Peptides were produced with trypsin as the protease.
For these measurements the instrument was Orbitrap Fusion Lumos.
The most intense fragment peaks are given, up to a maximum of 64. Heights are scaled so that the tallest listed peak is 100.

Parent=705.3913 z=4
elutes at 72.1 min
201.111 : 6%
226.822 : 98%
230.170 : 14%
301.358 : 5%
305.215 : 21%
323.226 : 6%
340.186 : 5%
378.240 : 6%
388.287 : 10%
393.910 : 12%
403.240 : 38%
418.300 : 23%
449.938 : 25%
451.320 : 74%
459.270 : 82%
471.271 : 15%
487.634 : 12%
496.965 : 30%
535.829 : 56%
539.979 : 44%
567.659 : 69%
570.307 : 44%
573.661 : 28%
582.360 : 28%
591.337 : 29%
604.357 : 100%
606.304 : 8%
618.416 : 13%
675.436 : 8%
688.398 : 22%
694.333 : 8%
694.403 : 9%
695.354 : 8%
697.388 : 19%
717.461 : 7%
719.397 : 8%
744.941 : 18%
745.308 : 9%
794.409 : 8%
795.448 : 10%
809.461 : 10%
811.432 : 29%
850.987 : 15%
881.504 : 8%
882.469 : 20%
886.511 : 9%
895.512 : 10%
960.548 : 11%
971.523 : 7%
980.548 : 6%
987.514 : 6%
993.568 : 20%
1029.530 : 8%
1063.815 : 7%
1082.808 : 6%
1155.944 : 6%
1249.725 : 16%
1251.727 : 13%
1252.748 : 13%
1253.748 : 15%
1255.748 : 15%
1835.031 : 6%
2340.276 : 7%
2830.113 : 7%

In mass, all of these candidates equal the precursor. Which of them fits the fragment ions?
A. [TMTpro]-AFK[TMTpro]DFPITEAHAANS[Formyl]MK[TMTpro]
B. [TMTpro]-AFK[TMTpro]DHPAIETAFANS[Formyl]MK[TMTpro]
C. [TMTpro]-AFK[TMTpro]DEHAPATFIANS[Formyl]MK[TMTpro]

Chosen: B ([TMTpro]-AFK[TMTpro]DHPAIETAFANS[Formyl]MK[TMTpro]).

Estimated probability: 90%
Peak identities: 604.357 -> b5++ | 459.270 -> b7+++ | 451.320 -> y1 | 535.829 -> b4++ | 539.979 -> b9+++ | 403.240 -> b5+++ | 496.965 -> b8+++ | 811.432 -> y4 | 582.360 -> y2 | 573.661 -> b10+++ | 688.398 -> b7++ | 305.215 -> whole tag | 882.469 -> y5 | 697.388 -> y3 | 744.941 -> b8++ | 850.987 -> b10-H2O++ | 809.461 -> b9++ | 895.512 -> b11++ | 886.511 -> b11-H2O++ | 1029.530 -> y6 | 794.409 -> y4-NH3 | 340.186 -> y3-H2O++